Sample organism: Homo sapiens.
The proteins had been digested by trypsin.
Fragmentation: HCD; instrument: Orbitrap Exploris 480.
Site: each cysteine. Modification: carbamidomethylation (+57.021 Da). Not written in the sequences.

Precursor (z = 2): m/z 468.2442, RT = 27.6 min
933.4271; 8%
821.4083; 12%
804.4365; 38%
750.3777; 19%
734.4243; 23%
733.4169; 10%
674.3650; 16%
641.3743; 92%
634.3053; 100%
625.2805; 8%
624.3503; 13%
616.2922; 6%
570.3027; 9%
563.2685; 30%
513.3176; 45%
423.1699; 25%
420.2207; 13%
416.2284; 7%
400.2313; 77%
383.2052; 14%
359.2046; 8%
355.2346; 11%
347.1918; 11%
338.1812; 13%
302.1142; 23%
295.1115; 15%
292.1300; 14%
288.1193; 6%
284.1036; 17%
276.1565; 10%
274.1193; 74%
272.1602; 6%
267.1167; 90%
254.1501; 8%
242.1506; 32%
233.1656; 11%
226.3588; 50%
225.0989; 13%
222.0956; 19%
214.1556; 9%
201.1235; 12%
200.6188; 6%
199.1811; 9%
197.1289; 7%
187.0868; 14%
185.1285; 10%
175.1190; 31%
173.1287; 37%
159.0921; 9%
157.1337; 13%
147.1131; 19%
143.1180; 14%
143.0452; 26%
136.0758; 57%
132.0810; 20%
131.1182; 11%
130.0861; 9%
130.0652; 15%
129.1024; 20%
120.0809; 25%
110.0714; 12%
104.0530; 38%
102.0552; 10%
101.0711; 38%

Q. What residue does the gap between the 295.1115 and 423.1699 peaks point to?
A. Difference 128.0584, in line with glutamine (Q) (residue mass 128.0586).

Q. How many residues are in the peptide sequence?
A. Residue count: 7.

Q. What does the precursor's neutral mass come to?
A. Multiplying (m/z − 1.00728) by 2 gives a neutral mass of 934.474 Da.

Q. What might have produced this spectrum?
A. {"MYQIPQR": 0.99}

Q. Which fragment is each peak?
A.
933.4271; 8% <?>
821.4083; 12% <?>
804.4365; 38% <y6>
750.3777; 19% <?>
734.4243; 23% <?>
733.4169; 10% <?>
674.3650; 16% <?>
641.3743; 92% <y5>
634.3053; 100% <?>
625.2805; 8% <?>
624.3503; 13% <y5-NH3>
616.2922; 6% <?>
570.3027; 9% <?>
563.2685; 30% <?>
513.3176; 45% <y4>
423.1699; 25% <b3>
420.2207; 13% <?>
416.2284; 7% <?>
400.2313; 77% <y3>
383.2052; 14% <y3-NH3>
359.2046; 8% <?>
355.2346; 11% <?>
347.1918; 11% <?>
338.1812; 13% <?>
302.1142; 23% <?>
295.1115; 15% <b2>
292.1300; 14% <?>
288.1193; 6% <?>
284.1036; 17% <?>
276.1565; 10% <?>
274.1193; 74% <?>
272.1602; 6% <?>
267.1167; 90% <a2>
254.1501; 8% <?>
242.1506; 32% <?>
233.1656; 11% <?>
226.3588; 50% <?>
225.0989; 13% <?>
222.0956; 19% <?>
214.1556; 9% <?>
201.1235; 12% <?>
200.6188; 6% <?>
199.1811; 9% <?>
197.1289; 7% <?>
187.0868; 14% <?>
185.1285; 10% <?>
175.1190; 31% <y1>
173.1287; 37% <?>
159.0921; 9% <?>
157.1337; 13% <?>
147.1131; 19% <?>
143.1180; 14% <?>
143.0452; 26% <?>
136.0758; 57% <Y immonium>
132.0810; 20% <?>
131.1182; 11% <?>
130.0861; 9% <?>
130.0652; 15% <?>
129.1024; 20% <?>
120.0809; 25% <?>
110.0714; 12% <?>
104.0530; 38% <M immonium>
102.0552; 10% <?>
101.0711; 38% <Q immonium>

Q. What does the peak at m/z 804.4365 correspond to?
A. At m/z 804.4365 the ion is y6, which denotes the last 6 residues (YQIPQR), charge 1+.